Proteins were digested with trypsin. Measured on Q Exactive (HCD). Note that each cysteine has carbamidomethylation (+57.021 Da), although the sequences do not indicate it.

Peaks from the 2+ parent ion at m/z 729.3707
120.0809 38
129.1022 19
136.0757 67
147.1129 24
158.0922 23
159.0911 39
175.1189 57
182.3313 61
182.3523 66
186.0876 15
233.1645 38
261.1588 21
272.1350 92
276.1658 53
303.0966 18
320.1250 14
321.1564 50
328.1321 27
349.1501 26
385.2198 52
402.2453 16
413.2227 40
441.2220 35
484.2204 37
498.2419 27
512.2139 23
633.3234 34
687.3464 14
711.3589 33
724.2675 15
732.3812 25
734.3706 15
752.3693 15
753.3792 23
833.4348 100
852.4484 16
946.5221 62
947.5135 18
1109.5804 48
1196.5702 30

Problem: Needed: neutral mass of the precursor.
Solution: From (m/z − 1.00728) × 2 we get 1456.727 Da.

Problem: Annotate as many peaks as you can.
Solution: 175.1189 = y(1) +R, 276.1658 = y(2) +T, 633.3234 = y(5) +IED, 732.3812 = y(6) +V, 833.4348 = y(7) +T, 946.5221 = y(8) +I, 1109.5804 = y(9) +Y, 186.0876 = b(3) +AGG, 349.1501 = b(4) +Y, 512.2139 = b(5) +Y, 158.0922 = a(3), 321.1564 = a(4), 484.2204 = a(5), 136.0757 = Imm-Y

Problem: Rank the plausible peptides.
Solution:
#1 AGGYYITVIEDTR [99%]

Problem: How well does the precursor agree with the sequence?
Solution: We calculate m/z 729.3672, so the error is +4.8 ppm.

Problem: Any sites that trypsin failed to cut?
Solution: None present.